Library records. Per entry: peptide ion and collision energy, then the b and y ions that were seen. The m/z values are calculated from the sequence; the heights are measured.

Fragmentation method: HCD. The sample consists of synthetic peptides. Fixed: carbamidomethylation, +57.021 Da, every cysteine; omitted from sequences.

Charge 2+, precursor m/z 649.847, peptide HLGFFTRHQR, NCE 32
(175.119) 73 = y1
(251.150) 100 = b2
(303.178) 10 = y2
(440.236) 15 = y3
(455.240) 10 = b4
(524.775) 17 = y8++
(581.317) 17 = y9++
(859.457) 16 = b7
(1048.544) 16 = y8
(1124.575) 18 = b9

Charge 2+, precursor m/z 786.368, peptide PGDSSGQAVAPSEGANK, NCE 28
(147.113) 7 = y1
(155.081) 4 = b2
(261.156) 15 = y2
(270.108) 18 = b3
(332.193) 5 = y3
(357.140) 14 = b4
(389.214) 20 = y4
(444.173) 10 = b5
(501.194) 4 = b6
(605.289) 5 = y6
(629.253) 21 = b7
(700.290) 28 = b8
(702.342) 100 = y7
(737.842) 4 = y16++
(773.379) 92 = y8
(799.358) 59 = b9
(870.395) 49 = b10
(872.447) 34 = y9
(943.484) 32 = y10
(1054.480) 4 = b12
(1071.543) 6 = y11
(1128.564) 12 = y12
(1183.523) 6 = b13
(1215.596) 10 = y13
(1302.628) 6 = y14
(1311.581) 5 = b15
(1417.655) 3 = y15
(1425.624) 2 = b16
(1474.677) 3 = y16

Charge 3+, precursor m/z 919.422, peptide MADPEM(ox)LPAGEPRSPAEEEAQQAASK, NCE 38
(147.113) 43 = y1
(203.085) 37 = b2
(234.145) 100 = y2
(305.182) 81 = y3
(318.112) 58 = b3
(376.219) 73 = y4
(415.165) 6 = b4
(504.278) 23 = y5
(544.207) 14 = b5
(632.336) 11 = y6
(691.243) 9 = b6
(703.373) 17 = y7
(799.892) 36 = y15++
(804.327) 10 = b7
(832.416) 10 = y8
(864.413) 6 = y16++
(892.924) 6 = y17++
(928.443) 11 = y18++
(961.458) 5 = y9
(976.969) 74 = y19++
(1033.511) 15 = y20++
(1258.591) 7 = y12
(1598.777) 9 = y15

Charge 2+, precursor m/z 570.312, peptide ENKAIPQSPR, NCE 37
(175.119) 1 = y1
(244.093) 2 = b2
(272.172) 4 = y2
(292.661) 2 = y5++
(349.203) 1 = y6++
(359.204) 3 = y3
(372.188) 2 = b3
(443.225) 12 = b4
(448.769) 3 = y8++
(487.262) 2 = y4
(505.791) 1 = y9++
(556.309) 3 = b5
(584.315) 100 = y5
(697.399) 25 = y6
(768.436) 31 = y7
(896.531) 5 = y8
(1010.574) 1 = y9

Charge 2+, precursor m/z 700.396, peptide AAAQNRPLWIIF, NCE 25
(143.081) 2 = b2
(166.086) 10 = y1
(214.119) 1 = b3
(279.170) 46 = y2
(342.177) 1 = b4
(392.254) 4 = y3
(411.733) 2 = b8++
(456.220) 1 = b5
(504.772) 76 = b9++
(529.811) 1 = y8++
(561.314) 100 = b10++
(578.334) 2 = y4
(612.321) 9 = b6
(617.856) 23 = b11++
(788.471) 3 = y6
(822.458) 16 = b8
(944.572) 2 = y7
(1008.537) 60 = b9
(1058.615) 4 = y8
(1121.621) 100 = b10
(1186.673) 2 = y9
(1234.705) 8 = b11
(1257.710) 1 = y10

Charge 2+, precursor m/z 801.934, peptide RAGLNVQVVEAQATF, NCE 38
(166.086) 44 = y1
(267.134) 44 = y2
(285.167) 2 = b3
(338.171) 2 = y3
(370.214) 51 = b7++
(398.251) 6 = b4
(419.748) 74 = b8++
(466.230) 1 = y4
(469.283) 20 = b9++
(512.294) 38 = b5
(533.804) 9 = b10++
(569.322) 2 = b11++
(611.362) 28 = b6
(668.870) 7 = b13++
(739.421) 100 = b7
(838.489) 98 = b8
(937.558) 49 = b9
(1066.600) 72 = b10
(1137.637) 30 = b11
(1265.696) 16 = b12
(1336.733) 6 = b13

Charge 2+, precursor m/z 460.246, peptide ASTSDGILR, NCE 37
(159.076) 16 = b2
(175.119) 37 = y1
(288.203) 19 = y2
(401.287) 5 = y3
(458.309) 100 = y4
(573.336) 50 = y5
(660.367) 72 = y6
(761.415) 36 = y7
(848.447) 9 = y8

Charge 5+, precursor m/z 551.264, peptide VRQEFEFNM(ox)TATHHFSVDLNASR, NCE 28
(167.098) 2 = y3++
(175.119) 7 = y1
(192.621) 2 = b3++
(224.119) 5 = y4++
(256.177) 4 = b2
(257.143) 5 = b4++
(262.151) 25 = y2
(330.677) 6 = b5++
(333.188) 53 = y3
(384.235) 4 = b3
(395.198) 6 = b6++
(447.231) 48 = y4
(513.278) 41 = b4
(519.259) 3 = y14+++
(525.754) 4 = b8++
(560.315) 7 = y5
(568.270) 5 = y15+++
(582.267) 2 = b14+++
(599.271) 7 = b9++
(606.285) 6 = y16+++
(631.290) 5 = b15+++
(641.818) 2 = y11++
(655.307) 15 = y17+++
(660.346) 21 = b5
(675.342) 9 = y6
(693.323) 9 = b17+++
(727.860) 6 = y13++
(731.665) 100 = b18+++
(769.360) 6 = b19+++
(778.384) 5 = y14++
(789.389) 19 = b6
(807.374) 7 = b20+++
(851.902) 5 = y15++
(861.442) 8 = y8
(872.897) 3 = b14++
(936.457) 4 = b7
(1096.995) 6 = b18++

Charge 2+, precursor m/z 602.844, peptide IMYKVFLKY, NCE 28
(182.081) 31 = y1
(245.132) 51 = b2
(310.176) 39 = y2
(399.250) 2 = y6++
(408.195) 7 = b3
(423.260) 7 = y3
(480.781) 30 = y7++
(512.307) 11 = b8++
(536.290) 6 = b4
(546.302) 40 = y8++
(570.329) 21 = y4
(635.359) 18 = b5
(669.397) 20 = y5
(782.427) 37 = b6
(797.492) 30 = y6
(895.511) 52 = b7
(960.555) 100 = y7
(1023.606) 4 = b8
(1091.596) 37 = y8